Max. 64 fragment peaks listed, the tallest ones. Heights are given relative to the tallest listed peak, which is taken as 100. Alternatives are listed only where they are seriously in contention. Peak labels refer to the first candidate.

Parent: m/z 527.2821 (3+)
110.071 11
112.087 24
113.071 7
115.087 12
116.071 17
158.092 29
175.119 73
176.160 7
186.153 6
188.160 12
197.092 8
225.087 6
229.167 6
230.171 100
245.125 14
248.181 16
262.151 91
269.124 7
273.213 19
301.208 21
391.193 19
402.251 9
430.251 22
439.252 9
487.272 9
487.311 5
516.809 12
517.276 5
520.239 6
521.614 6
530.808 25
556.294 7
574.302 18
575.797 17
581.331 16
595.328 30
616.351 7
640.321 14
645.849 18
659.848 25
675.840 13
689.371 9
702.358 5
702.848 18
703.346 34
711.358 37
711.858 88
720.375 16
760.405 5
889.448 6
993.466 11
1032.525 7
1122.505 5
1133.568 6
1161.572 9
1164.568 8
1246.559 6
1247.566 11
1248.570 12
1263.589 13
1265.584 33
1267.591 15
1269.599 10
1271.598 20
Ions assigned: y1 at 175.119, y2 at 262.151, y3 at 391.193, y4 at 520.239, y5^2 at 439.252, y8^2 at 575.797, y9^2 at 640.321, b1 at 301.208, b2 at 430.251, b3 at 487.272, b4 at 574.302, b5 at 703.346, b6^2 at 530.808, b7^2 at 595.328, b8^2 at 659.848, y1-17 at 158.092, y2-17 at 245.125, y8-17 at 1133.568, b4-18 at 556.294, a1 at 273.213, internal EK(tmt) at 487.311, internal EK(tmt)E at 616.351, imm. R-17 at 112.087, tag ion at 230.171
Match: (tmt)-AEGSEK(tmt)EESR (0.99)
Modified residues: a TMT 6/10/11-plex tag on the N-terminus and a TMT 6/10/11-plex tag on K6 | Formula: C59[13C]8H112N16[15N]2O25 | Protein: Leucine-rich repeat-containing protein 47 (LRRC47, Q8N1G4) | Location: 272-281 | Taxon: Homo sapiens | Precursor neutral mass: 1578.824 Da

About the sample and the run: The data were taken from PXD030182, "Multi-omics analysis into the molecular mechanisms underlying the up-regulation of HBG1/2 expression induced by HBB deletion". Organism of origin: Homo sapiens. Experimental condition: strain: HUDEP2; material: cells; mixed conditions: wild type and HBB knockout. Protease for the digest: trypsin. Fragmentation by HCD; spectra measured on LTQ Orbitrap.